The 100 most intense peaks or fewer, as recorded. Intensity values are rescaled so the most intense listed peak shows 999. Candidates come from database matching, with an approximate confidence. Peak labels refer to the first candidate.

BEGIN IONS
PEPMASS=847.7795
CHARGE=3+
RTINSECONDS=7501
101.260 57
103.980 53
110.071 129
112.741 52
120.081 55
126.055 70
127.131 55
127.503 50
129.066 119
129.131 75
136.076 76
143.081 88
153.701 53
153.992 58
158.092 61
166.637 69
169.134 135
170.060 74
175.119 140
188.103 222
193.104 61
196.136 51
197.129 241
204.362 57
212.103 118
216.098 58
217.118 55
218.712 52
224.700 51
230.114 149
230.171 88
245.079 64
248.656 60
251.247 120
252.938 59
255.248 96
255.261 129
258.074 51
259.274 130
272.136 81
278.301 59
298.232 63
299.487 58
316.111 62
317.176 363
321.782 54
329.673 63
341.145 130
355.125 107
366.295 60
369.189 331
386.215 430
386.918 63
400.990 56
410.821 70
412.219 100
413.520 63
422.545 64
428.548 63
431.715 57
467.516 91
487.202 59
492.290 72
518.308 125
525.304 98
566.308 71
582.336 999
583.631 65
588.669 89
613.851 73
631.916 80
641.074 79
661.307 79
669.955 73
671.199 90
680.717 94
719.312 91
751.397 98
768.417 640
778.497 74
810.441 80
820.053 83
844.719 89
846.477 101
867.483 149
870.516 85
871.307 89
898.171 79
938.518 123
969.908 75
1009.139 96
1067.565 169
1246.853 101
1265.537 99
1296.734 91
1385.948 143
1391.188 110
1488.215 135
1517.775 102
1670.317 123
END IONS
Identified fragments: y1 175.119 | y3 386.215 | y5 582.336 | y6 768.417 | y7 867.483 | y8 938.518 | y9 1067.565 | b2 216.098 | b4 412.219 | b5 525.304 | y1-NH3 158.092 | y2-NH3 272.136 | y3-NH3 369.189 | a2 188.103 | internal-PVIHA 518.308 | H immonium 110.071 | reporter ion 127.131 | reporter ion 129.131
Putative peptide: NTPVIHALGVTQQDEAVWPVPNR [good]
Chemical formula: C113H177N33O34; Monoisotopic mass: 2540.3136 Da; Error: +1.2 ppm; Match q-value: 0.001; Source protein: Cytochrome P450, family 20, subfamily A (MGAL_10B066262, A0A8B6EUB2); Residues: 401-423

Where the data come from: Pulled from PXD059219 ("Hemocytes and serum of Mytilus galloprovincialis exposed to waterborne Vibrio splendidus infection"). Material from Mytilus galloprovincialis was analysed. Sample conditions: run type: fraction series; material: hemocytes; tmt mix: 5 control and 5 Vibrio splendidus infected pools; fraction: high pH fraction 4. The proteins had been digested by trypsin. The measurements were made on LTQ Orbitrap Elite.